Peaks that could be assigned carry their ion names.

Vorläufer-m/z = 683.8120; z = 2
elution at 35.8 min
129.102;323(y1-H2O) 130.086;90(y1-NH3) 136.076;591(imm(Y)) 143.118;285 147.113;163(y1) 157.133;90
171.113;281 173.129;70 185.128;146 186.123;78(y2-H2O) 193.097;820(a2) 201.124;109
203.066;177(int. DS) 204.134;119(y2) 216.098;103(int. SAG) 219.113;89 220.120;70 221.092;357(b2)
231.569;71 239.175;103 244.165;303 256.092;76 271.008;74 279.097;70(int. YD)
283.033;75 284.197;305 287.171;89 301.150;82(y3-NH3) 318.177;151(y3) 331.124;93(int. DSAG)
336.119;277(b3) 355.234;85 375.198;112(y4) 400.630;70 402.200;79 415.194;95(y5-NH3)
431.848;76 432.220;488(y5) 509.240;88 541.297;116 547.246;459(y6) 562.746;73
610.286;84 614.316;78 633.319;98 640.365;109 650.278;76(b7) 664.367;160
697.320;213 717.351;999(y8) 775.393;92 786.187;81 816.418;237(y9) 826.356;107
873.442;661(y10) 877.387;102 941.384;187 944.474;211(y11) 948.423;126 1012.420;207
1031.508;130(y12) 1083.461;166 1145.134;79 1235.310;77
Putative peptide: GYDSAGVGIDGGNGK
Match probability: 0.99
Alternatives: none in contention
Modified residues: none; Theoretical neutral mass: 1365.6161 Da; Mass error: -4.8 ppm; Intensity explained: 59%; Protein: glutamine--fructose-6-phosphate transaminase (isomerizing) (GFPT1, A0A671UHW3); Position in protein: 34-48; Taxon: Sparus aurata; Precursor neutral mass: 1365.609 Da; Residues whose order the peaks leave open: G1-Y2, G8-I9
Further peaks fit a co-eluting peptide: GILAADESTGTM(+15.99)GK (2+), giving b2 = 171.113, b3 = 284.197, b4 = 355.234, y5 = 509.240, b6 = 541.297, y6 = 610.286, y7 = 697.320, y8 = 826.356, y9 = 941.384, y10 = 1012.420, y11 = 1083.461

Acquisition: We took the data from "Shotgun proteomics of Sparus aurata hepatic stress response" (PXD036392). The sample was sourced from Sparus aurata. Recorded for this sample: material: liver; trial: net handling; time: 45 days. The digesting enzyme was trypsin. Measured on Q Exactive.